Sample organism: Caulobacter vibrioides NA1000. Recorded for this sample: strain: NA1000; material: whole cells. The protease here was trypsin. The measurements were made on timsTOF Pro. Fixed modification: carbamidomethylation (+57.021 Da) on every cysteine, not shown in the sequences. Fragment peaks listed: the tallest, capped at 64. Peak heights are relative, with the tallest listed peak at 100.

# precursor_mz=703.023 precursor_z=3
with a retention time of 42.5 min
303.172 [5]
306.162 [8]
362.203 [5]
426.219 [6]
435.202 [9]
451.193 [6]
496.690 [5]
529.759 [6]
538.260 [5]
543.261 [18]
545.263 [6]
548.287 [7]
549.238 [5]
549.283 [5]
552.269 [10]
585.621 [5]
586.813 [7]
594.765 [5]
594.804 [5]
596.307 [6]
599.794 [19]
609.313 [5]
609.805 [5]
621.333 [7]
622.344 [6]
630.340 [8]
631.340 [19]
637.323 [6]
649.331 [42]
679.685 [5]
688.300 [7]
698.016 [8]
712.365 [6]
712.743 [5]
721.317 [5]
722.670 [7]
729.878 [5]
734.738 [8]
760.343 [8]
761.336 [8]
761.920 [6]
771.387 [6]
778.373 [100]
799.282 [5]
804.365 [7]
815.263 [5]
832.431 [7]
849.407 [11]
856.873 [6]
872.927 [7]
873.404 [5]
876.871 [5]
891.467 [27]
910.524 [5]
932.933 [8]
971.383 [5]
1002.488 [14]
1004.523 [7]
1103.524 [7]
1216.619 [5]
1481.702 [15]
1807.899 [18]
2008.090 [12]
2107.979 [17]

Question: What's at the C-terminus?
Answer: Arginine, written R.

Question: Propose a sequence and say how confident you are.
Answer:
1. LWPHGQEPGTLLETLEMR | secure

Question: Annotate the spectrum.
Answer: y2 = 306.16, y3 = 435.20, y4 = 548.29, y5 = 649.33, y6 = 778.37, y7 = 891.47, y11++ = 630.34, y16 = 1807.90, b9 = 1002.49, b10 = 1103.52, b10++ = 552.27, b11 = 1216.62, b13++ = 729.88, y6-NH3 = 761.34, y11-H2O++ = 621.33, b10-H2O++ = 543.26, b11-H2O++ = 599.79, b14-H2O++ = 771.39

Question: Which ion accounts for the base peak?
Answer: The m/z 778.373 peak is y6, meaning the last 6 residues (ETLEMR), charge 1+.

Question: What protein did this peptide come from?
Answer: Acyl-CoA thioesterase II (CCNA_01877, A0A0H3C8E4), residues 148 to 165.

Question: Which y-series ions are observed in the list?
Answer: y2, y3, y4, y5, y6, y7, y11 and y16.

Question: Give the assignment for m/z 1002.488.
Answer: m/z 1002.488 is assigned as b9, that is, the first 9 residues (LWPHGQEPG), charge 1+.